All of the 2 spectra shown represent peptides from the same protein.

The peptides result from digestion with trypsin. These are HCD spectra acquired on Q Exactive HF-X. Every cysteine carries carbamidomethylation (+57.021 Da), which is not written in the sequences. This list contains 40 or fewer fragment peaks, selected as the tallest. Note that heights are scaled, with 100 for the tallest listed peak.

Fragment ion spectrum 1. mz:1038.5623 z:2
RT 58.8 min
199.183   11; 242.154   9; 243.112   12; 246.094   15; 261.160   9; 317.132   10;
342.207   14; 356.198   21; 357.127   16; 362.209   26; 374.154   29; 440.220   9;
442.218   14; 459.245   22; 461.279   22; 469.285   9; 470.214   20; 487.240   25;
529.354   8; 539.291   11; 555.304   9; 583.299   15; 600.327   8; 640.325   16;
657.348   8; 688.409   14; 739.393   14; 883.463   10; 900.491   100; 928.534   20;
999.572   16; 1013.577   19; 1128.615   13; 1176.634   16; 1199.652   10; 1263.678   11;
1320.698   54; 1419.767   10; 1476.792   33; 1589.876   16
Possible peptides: {"MNAGILGVGSYIPDNIVTNK": "probable", "NMAGILGVGSYIPDNIVTNK": "unlikely"}
Two adjacent residues could be the other way round.
Annotated peaks, assuming the first:
242.15 → internal AGI
243.11 → internal NAG
246.09 → b2
261.16 → y2
317.13 → b3
356.20 → internal NAGI
357.13 → b4-NH3
362.21 → y3
374.15 → b4
440.22 → internal IPDN
459.25 → a5
461.28 → y4
470.21 → b5-NH3
487.24 → b5
539.29 → internal PDNIV
583.30 → b6-NH3
600.33 → b6
640.33 → b7-NH3
657.35 → b7
688.41 → y6
739.39 → b8-NH3
883.46 → y8-NH3
900.49 → y8
1013.58 → y9
1176.63 → y10
1263.68 → y11
1320.70 → y12
1419.77 → y13
1476.79 → y14
1589.88 → y15

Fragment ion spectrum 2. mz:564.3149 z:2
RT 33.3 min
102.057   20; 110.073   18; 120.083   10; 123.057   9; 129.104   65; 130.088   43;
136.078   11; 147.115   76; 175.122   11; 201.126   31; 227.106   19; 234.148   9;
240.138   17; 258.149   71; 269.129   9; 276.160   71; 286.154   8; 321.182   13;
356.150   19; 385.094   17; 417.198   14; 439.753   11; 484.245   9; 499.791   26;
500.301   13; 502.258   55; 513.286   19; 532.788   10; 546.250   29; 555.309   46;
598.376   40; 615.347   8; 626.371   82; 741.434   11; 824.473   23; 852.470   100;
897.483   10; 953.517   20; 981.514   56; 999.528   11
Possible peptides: {"ERLNLPEEK": "confident"}
Annotated peaks:
102.06 → a1
129.10 → y1-H2O
130.09 → y1-NH3
147.12 → y1
227.11 → internal PE
258.15 → y2-H2O
269.13 → b2-NH3
276.16 → y2
286.15 → b2
356.15 → internal PEE
484.25 → y4-H2O
499.79 → y8²⁺
502.26 → y4
513.29 → b4
555.31 → precursor-H2O²⁺
598.38 → a5
615.35 → y5
626.37 → b5
824.47 → a7
852.47 → b7
953.52 → a8
981.51 → b8

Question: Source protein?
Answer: Beta-ketoacyl-[acyl-carrier-protein] synthase III (fabH, A0A1D2KCR8, Brochothrix thermosphacta).

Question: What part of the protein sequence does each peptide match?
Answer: MNAGILGVGSYIPDNIVTNK (1-20), ERLNLPEEK (249-257).

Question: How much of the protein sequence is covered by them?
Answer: They cover 29 of 312 residues (9%).